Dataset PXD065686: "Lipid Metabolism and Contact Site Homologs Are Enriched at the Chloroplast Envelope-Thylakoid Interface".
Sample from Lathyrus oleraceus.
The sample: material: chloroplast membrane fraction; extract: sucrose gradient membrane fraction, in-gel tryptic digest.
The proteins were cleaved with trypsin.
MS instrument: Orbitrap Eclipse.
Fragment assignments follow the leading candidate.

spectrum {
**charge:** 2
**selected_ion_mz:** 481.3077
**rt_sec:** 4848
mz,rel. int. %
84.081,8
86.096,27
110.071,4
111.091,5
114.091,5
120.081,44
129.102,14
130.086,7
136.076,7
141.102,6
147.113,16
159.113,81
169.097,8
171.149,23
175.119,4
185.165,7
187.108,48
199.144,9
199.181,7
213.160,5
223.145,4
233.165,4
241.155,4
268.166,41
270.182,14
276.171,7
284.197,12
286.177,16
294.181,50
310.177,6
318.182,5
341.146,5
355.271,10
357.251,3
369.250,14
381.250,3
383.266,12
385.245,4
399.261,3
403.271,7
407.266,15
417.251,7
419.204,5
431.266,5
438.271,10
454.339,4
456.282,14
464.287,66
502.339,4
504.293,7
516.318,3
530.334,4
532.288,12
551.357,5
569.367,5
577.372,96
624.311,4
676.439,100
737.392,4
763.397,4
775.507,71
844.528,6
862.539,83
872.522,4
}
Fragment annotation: [(84.081, "imm K-NH3"), (86.096, "imm L/I"), (120.081, "imm F"), (129.102, "y1-H2O"), (130.086, "y1-NH3"), (147.113, "y1"), (159.113, "a2"), (169.097, "b2-H2O"), (171.149, "int VV-CO"), (185.165, "int VI-CO"), (187.108, "b2"), (199.144, "int VV"), (213.160, "int VI"), (268.166, "b3-H2O"), (270.182, "int VIG"), (276.171, "y2-H2O"), (284.197, "int IGL"), (286.177, "b3"), (294.181, "y2"), (318.182, "int GLF"), (357.251, "a4"), (369.250, "int VVIG"), (383.266, "int VIGL"), (385.245, "b4"), (399.261, "int SVVI"), (407.266, "y3"), (431.266, "int IGLF"), (464.287, "y4"), (577.372, "y5"), (676.439, "y6"), (775.507, "y7"), (844.528, "y8-H2O"), (862.539, "y8")]
Sequences that fit:
* VSVVIGLFK - 0.99
Modified residues: none; Molecular formula: C47H80N10O11; Theoretical neutral mass: 960.6008 Da; Share of listed intensity explained: 84%; From protein: Major facilitator superfamily (MFS) profile domain-containing protein (KIW84_075686, A0A9D4VW02); Species: Pisum sativum; Observed mass: 960.601 Da; Residues the ladder does not order: none